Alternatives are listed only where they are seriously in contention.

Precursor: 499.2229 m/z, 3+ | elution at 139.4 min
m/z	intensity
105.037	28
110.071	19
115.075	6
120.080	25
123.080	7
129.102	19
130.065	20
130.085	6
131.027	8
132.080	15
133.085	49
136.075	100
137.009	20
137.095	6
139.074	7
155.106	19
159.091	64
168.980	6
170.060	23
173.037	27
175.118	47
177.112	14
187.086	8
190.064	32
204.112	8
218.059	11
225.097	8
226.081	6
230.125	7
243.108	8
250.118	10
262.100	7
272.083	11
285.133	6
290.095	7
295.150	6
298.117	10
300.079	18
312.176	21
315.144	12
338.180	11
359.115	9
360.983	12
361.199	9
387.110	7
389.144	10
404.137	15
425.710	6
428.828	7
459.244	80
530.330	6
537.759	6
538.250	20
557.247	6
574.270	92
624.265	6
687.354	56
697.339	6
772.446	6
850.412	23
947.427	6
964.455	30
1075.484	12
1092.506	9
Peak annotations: 110.071 immonium H, 120.080 immonium F, 136.075 immonium Y, 159.091 immonium W, 175.118 y1, 190.064 a2, 218.059 b2, 230.125 y3(2+), 243.108 internal QN, 262.100 internal CW-28, 285.133 internal FH, 290.095 internal CW, 295.150 y2-17, 312.176 y2, 315.144 internal WQ, 387.110 b3-17, 404.137 b3, 425.710 y6(2+), 459.244 y3, 537.759 y8-18(2+), 538.250 y8-17(2+), 557.247 y4-17, 574.270 y4, 687.354 y5, 850.412 y6, 947.427 y7-17, 964.455 y7, 1075.484 y8-17, 1092.506 y8
Suggested sequence: NCWQNYLDFHR
Match confidence: high
Also possible: n/a
Matched intensity: 63%; Bond coverage: 9 of 10; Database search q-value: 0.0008; Precursor neutral mass: 1494.647 Da

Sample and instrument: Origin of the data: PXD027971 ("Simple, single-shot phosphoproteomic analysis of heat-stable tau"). The study's record names Macaca mulatta and Rattus norvegicus. Experimental condition: material: dorsolateral prefrontal cortex; time: 25.3 years of age; age group: aged; extract: heat-stable fraction, total lysate (unenriched). Proteins were subjected to digestion with trypsin. Acquired on Q Exactive.